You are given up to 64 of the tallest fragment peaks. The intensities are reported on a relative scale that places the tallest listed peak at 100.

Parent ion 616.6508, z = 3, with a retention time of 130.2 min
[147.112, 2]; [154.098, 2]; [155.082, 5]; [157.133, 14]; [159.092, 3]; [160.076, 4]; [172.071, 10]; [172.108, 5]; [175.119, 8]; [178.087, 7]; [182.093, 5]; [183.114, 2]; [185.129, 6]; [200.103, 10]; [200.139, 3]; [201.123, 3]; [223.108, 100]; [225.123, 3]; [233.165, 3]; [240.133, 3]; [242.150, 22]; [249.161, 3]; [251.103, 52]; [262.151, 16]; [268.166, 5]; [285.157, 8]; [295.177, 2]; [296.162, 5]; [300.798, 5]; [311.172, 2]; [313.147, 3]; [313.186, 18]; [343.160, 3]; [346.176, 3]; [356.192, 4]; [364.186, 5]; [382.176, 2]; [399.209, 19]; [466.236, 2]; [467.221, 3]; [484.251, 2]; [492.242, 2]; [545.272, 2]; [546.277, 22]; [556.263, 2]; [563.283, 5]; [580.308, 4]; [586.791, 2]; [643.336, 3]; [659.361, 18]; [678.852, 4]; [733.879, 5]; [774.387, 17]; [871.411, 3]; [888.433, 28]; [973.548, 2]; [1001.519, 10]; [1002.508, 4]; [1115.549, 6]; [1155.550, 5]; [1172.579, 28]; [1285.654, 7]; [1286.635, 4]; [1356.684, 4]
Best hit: SYIQAIGNLNDLFHSR
Match confidence: very strong
Mods: none
Molecular formula: C82H126N24O25
Calculated monoisotopic mass: 1846.9326 Da
Error: -1.1 ppm
Share of listed intensity explained: 83%
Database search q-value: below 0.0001
Protein: Cytochrome P450 4A10 (Cyp4a10, P08516)
Species: Rattus norvegicus
Residues whose order the peaks leave open: S1-Y2
Annotation:
ion	m/z
a2	223.108
b2	251.103
y10	1172.579
y7	888.433
y4	546.277
IQ internal	242.150
y3	399.209
IQA internal	313.186
y5	659.361
y6	774.387
y2	262.151
AI-CO internal	157.133
y8	1001.519
QA internal	200.103
GN internal	172.071
y1	175.119
IGN internal	285.157
y11	1285.654
y9	1115.549
AI internal	185.129
b3	364.186
b5	563.283
y10-NH3	1155.550
y13-H2O++	733.879
QA-CO internal	172.108
y12++	678.852
y12	1356.684
AIGN internal	356.192
y11++	643.336
y7-NH3	871.411
LND internal	343.160
b3-H2O	346.176
y10++	586.791
b4	492.242
y3-NH3	382.176
b5-H2O	545.272

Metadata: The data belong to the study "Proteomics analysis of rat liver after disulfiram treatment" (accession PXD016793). Sample organism: Rattus norvegicus. The study asks how long-term dietary disulfiram changes the liver proteome in relation to its anti-obesity effects. Male Sprague-Dawley rats were fed standard diet alone or supplemented with a low or high dose of disulfiram for 12 weeks (8 per group). Livers were analysed by label-free proteomics. Sample conditions: strain: Sprague-Dawley; material: liver; treatment: disulfiram; dose: 100 mg/kg body weight; medium: standard diet; time: 12 weeks. Proteins were cut into peptides with trypsin. Instrument and fragmentation method: Q Exactive, HCD.